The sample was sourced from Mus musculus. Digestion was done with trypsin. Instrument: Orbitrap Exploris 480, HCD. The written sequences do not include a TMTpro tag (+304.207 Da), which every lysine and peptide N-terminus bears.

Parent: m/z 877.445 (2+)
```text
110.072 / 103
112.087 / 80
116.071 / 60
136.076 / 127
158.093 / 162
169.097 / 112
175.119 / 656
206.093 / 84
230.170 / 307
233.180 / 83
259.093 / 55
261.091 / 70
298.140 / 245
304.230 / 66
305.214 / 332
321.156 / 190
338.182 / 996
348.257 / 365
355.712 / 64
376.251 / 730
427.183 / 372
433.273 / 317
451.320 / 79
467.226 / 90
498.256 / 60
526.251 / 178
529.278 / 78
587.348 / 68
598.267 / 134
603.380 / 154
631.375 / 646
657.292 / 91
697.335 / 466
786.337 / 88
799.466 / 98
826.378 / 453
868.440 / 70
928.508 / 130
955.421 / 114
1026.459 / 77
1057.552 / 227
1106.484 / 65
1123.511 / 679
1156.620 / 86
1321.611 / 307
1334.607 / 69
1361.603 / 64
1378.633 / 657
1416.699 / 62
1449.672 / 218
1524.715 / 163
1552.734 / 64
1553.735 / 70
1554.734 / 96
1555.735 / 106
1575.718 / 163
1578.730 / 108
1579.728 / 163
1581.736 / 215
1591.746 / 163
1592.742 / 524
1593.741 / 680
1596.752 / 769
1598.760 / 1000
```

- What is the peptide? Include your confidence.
  AGPTPAEEVMEYR - firm

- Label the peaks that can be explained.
  175.119 y(1) | 338.182 y(2) | 467.226 y(3) | 598.267 y(4) | 697.335 y(5) | 826.378 y(6) | 955.421 y(7) | 1026.459 y(8) | 1123.511 y(9) | 1321.611 y(11) | 1378.633 y(12) | 376.251 b(1) | 433.273 b(2) | 631.375 b(4) | 799.466 b(6) | 928.508 b(7) | 1057.552 b(8) | 1156.620 b(9) | 1416.699 b(11) | 158.093 y(1)-NH3 | 321.156 y(2)-NH3 | 1106.484 y(9)-NH3 | 1361.603 y(12)-NH3 | 348.257 a(1) | 603.380 a(4) | 868.440 prec-H2O^2 | 169.097 int(PA) | 259.093 int(EE) | 261.091 int(ME) | 298.140 int(PAE) | 427.183 int(PAEE) | 526.251 int(PAEEV) | 657.292 int(PAEEVM) | 112.087 imm. R-NH3 | 136.076 imm. Y | 305.214 tag ion

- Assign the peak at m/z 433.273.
  That's b(2) at m/z 433.273, in other words the first 2 residues (AG), charge 1+.